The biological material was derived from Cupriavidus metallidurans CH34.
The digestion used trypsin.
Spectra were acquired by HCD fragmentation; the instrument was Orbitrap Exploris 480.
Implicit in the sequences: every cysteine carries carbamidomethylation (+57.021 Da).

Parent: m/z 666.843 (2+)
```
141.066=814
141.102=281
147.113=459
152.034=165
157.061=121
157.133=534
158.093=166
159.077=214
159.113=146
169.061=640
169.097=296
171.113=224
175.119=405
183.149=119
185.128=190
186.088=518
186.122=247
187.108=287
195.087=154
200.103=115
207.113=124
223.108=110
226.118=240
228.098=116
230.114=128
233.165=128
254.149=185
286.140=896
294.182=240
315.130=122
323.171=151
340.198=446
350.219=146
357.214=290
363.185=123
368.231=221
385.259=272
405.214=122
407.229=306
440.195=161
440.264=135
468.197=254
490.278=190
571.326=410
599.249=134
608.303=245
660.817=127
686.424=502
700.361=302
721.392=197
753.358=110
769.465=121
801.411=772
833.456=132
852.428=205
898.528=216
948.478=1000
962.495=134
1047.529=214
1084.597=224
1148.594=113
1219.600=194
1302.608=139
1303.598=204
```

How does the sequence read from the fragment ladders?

With a charge of 2+, the precursor at m/z 666.843 amounts to 1331.671 Da as a neutral molecule.

y ions in order from the C-terminus, measured from water plus a proton (19.018):
y1 175.119: +156.101 = R
y3 385.259: +210.140 = a gap that fits L/I + P (order open)
y? 571.326: +186.067 = a gap that fits W, or A + D, or E + G (order open)
y? 700.361: +129.035 = E
y? 801.411: +101.050 = T
y? 948.478: +147.067 = F
y? 1219.600: +271.122 = a gap that fits D + R (order open)
Intact peptide (MH+) less the final y ion: 113.08 = L/I

b series, N-terminal end first, starting from the mass of a proton (1.007):
b2 171.113: +170.106 = a gap that fits A + V, or G + L/I (order open)
b3 286.140: +115.027 = D

Between the cleavages of b 171.113 and y 1219.600, by the precursor mass: 57.03 = G
Between the cleavages of b 286.140 and y 948.478, by the precursor mass: 99.07 = V

These singly charged ions give only part of the sequence: LGDVFTE[186.067 Da][210.140 Da]R. Any L could be I.

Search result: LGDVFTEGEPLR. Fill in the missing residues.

The gap of 186.067 is GE, calculated 186.064.
The gap of 210.140 is PL, calculated 210.137.
Calculated mass 1331.672 Da; observed 1331.671 Da.

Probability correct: 0.99
Matched peaks: 158.093 [y_1-NH3], 171.113 [b_2], 175.119 [y_1], 286.140 [b_3], 368.231 [y_3-NH3], 385.259 [y_3], 571.326 [y_5], 700.361 [y_6], 801.411 [y_7], 948.478 [y_8], 1219.600 [y_11]
Apparently also in the isolation window: AISVEM[+15.9949]PTTLVR (2+), giving 185.128 [b_2], 686.424 [y_6], 833.456 [y_7], 962.495 [y_8], 1148.594 [y_10]